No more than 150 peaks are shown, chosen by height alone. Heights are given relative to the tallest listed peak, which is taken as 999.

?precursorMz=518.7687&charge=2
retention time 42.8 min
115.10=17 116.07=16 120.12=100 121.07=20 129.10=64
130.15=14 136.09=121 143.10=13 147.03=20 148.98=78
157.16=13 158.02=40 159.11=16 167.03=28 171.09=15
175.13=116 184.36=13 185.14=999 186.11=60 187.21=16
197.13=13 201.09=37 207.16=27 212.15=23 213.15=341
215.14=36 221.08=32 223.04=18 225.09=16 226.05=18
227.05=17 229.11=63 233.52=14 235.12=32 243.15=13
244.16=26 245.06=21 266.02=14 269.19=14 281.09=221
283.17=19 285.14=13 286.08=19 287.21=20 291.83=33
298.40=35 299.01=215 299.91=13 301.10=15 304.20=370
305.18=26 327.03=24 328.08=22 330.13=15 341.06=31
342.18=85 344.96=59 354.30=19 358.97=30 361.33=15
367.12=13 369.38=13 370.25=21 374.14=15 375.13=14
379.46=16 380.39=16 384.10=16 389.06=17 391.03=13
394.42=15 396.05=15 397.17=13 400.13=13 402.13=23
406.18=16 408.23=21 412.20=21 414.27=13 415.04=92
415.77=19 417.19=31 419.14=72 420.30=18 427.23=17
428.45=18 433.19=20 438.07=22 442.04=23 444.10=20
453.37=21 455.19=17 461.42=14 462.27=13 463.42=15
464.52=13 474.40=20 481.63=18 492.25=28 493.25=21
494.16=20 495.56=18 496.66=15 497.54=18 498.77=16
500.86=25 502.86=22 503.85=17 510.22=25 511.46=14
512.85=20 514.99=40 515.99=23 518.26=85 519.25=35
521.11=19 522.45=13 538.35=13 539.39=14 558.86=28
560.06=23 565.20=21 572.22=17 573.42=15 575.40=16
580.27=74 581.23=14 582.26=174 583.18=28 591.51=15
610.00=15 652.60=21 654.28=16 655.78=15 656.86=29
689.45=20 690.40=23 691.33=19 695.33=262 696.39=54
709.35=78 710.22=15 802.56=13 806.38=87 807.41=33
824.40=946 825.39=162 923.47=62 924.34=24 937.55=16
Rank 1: IVELYDER, 99%
Mass error: -0.8 ppm
Intensity explained: 53%
Backbone bonds with an ion: 7 of 7
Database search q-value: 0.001
Neutral mass: 1035.523 Da
Fragment annotation: imm(Y) (136.09) | y1+ (175.13) | a2+ (185.14) | b2+ (213.15) | y2+ (304.20) | b3+ (342.18) | y3-NH3+ (402.13) | y3+ (419.14) | y3+ isotope (420.30) | y4-NH3+ (565.20) | y4+ (582.26) | y4+ isotope (583.18) | y5+ (695.33) | y5+ isotope (696.39) | y6-H2O+ (806.38) | y6+ (824.40) | y6+ isotope (825.39) | y7+ (923.47) | y7+ isotope (924.34)

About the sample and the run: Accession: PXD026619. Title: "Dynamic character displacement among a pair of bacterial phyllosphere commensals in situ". The study's record names Rhizobium sp. Leaf68 and Sphingomonas sp. Leaf257. Proteins were digested with trypsin. The peptide ions were fragmented by HCD; the mass spectrometer was Orbitrap Fusion. Low-resolution MS/MS; allow 0.5 m/z on fragment masses.